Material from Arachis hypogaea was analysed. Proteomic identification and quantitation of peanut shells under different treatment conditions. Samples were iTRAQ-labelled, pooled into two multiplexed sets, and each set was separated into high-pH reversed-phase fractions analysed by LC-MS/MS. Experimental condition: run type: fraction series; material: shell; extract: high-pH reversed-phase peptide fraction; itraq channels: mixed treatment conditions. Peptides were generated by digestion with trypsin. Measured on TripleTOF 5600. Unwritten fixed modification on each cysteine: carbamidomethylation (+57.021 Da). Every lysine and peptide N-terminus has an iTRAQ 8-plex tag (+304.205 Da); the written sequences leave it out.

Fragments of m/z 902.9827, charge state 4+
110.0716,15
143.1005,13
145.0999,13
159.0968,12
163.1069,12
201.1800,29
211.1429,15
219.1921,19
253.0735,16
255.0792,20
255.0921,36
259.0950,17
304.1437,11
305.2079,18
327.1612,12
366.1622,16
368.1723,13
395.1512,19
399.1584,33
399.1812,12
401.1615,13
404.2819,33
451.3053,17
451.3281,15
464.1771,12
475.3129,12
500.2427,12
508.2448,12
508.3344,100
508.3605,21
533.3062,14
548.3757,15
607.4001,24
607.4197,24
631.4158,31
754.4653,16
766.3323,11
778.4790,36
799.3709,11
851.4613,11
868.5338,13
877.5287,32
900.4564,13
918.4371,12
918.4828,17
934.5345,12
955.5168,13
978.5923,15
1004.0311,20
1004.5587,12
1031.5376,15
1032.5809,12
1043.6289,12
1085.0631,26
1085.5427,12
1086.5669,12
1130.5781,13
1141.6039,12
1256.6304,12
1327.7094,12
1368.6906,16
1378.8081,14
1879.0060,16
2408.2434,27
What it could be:
1) VINFVTSALEFEDHVYLGSLN[+0.9840]SNFVGK (tentative, 50%)
2) VINFVTSALEFEDHVYLGSLNSN[+0.9840]FVGK (doubtful, 25%)
3) VINFVTSALEFEDHVYLGSLNSNFVGK isolated at M+1 (doubtful, 15%)
Protein: Strictosidine synthase conserved region domain-containing protein (Ahy_B03g065337, A0A445A1E3)
Position in protein: 325-351
Neutral mass: 3607.902 Da
Peak annotations for the first candidate:
imm(H): 110.0716
b1+: 404.2819
internal-N[+0.9840]SNF: 464.1771
y2+: 508.3344
y3+: 607.4001
b3+: 631.4158
y4+: 754.4653
b4+: 778.4790
y5+: 868.5338
b5+: 877.5287
b6+: 978.5923
y25+++: 1031.5376
b16++: 1085.0631
b17++: 1141.6039
y10+: 1327.7094
b10+: 1378.8081
b19-H2O+: 2408.2434